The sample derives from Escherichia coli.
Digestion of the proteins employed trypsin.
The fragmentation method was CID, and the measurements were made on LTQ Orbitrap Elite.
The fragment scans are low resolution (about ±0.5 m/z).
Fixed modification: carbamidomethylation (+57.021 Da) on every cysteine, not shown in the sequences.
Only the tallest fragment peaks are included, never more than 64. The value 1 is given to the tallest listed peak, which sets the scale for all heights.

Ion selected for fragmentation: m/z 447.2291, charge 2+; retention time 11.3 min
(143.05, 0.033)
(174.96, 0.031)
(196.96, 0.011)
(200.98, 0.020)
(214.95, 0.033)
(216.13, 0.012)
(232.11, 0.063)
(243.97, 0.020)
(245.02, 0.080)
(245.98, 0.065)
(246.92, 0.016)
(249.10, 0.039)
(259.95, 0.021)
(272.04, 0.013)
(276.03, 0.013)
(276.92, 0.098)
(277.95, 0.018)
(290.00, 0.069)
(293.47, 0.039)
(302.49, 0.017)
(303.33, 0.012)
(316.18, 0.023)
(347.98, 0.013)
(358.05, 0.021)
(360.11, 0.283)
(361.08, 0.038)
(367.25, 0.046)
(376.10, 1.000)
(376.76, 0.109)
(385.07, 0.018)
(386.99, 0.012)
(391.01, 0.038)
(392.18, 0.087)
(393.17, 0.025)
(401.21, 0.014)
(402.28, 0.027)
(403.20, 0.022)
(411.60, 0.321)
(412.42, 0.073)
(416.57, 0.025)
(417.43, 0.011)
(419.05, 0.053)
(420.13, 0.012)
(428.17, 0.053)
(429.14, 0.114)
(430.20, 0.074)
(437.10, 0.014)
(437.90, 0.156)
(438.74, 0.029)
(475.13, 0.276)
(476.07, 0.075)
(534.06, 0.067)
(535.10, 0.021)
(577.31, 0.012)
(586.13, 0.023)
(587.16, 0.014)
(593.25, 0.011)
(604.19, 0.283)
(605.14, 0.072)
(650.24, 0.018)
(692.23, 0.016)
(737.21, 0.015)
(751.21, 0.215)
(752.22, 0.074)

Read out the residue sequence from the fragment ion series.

Precursor m/z = 447.2291, charge = 2+, neutral mass = 892.444 Da.

y series, read from the C-terminus, starting from water plus a proton (19.018):
y1 174.96: +155.94 = R
y2 232.11: +57.15 = G
y3 360.11: +128.00 = K/Q
y4 475.13: +115.02 = D
y5 604.19: +129.06 = E
y6 751.21: +147.02 = F
The last y ion falls 142.24 short of MH+, which corresponds to maybe A + A

Stepping through the b ions from the N-terminus, beginning from a proton (1.007):
b2 143.05: +142.04 = maybe A + A
b3 290.00: +146.95 = F
b4 419.05: +129.05 = E
b5 534.06: +115.01 = D
Beyond the last b ion, up to the whole peptide (MH+, less water): 341.38 = residues not identified by this step

From these steps alone: [142.04 Da]FED(K/Q)GR.

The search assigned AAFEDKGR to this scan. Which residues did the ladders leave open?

142.04 Da is AA, whose residues add up to 142.074.
Total: 892.440 Da calculated, 892.444 Da from the precursor.

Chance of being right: 0.99
Fragment assignments: y1 +R (174.96), y2 +G (232.11), y3 +K (360.11), y4 +D (475.13), y5 +E (604.19), y6 +F (751.21), y6 2+ (376.10), y7 2+ +A (411.60), b2 +AA (143.05), b3 +F (290.00), b4 +E (419.05), b5 +D (534.06), y2-NH3 (214.95), y5-H2O (586.13), precursor-H2O 2+ (437.90), y3 isotope (361.08), b4 isotope (420.13), y4 isotope (476.07), b5 isotope (535.10), y5 isotope (605.14), y6 isotope (752.22)